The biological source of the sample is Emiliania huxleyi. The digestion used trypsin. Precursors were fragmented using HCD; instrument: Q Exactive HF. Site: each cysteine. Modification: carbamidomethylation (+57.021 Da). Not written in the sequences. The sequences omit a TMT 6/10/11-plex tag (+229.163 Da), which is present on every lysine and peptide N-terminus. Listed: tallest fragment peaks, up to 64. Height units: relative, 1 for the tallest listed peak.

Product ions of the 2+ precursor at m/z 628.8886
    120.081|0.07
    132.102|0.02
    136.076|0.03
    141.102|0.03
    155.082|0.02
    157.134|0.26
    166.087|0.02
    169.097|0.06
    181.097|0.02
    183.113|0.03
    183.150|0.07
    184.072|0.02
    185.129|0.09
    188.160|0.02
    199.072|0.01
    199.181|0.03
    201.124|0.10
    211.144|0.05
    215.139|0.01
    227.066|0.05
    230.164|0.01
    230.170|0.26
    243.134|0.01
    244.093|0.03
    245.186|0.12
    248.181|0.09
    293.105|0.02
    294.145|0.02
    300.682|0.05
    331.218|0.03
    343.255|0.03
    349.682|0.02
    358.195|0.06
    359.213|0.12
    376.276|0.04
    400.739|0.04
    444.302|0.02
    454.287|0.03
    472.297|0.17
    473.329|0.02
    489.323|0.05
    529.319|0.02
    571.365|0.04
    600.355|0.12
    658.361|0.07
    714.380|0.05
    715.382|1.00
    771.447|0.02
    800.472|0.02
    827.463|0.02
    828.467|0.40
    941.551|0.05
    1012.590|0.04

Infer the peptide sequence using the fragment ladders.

At charge 2+, a precursor m/z of 628.8886 gives a neutral mass of 1255.763 Da.

Reading from the N-terminal end, the b series starts at a proton (1.007):
b1 359.213: +358.206 = E with the terminal +229.16
b2 472.297: +113.084 = L/I
b3 600.355: +128.058 = Q
b4 715.382: +115.027 = D
b5 828.467: +113.085 = L/I
b6 941.551: +113.084 = L/I
b7 1012.590: +71.039 = A
Interval from the last b ion to the full peptide (MH+ less H2O): 226.17 = perhaps L/I + L/I

From these steps alone: ELQDLLA[226.17 Da]. Read L as L or I.

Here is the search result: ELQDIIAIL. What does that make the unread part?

- IL: calculated 226.168, observed 226.17
Whole peptide: calculated 1255.759 Da, measured 1255.763.

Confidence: confident, 99%
Interpreted peaks:
715.382  b4
828.467  b5
157.134  int(IA-CO)
230.170  tag ion
472.297  b2
600.355  b3
359.213  b1
245.186  y2
185.129  int(IA)
941.551  b6
1012.590  b7
244.093  int(QD)
331.218  a1
454.287  b2-H2O
132.102  y1
800.472  a5
444.302  a2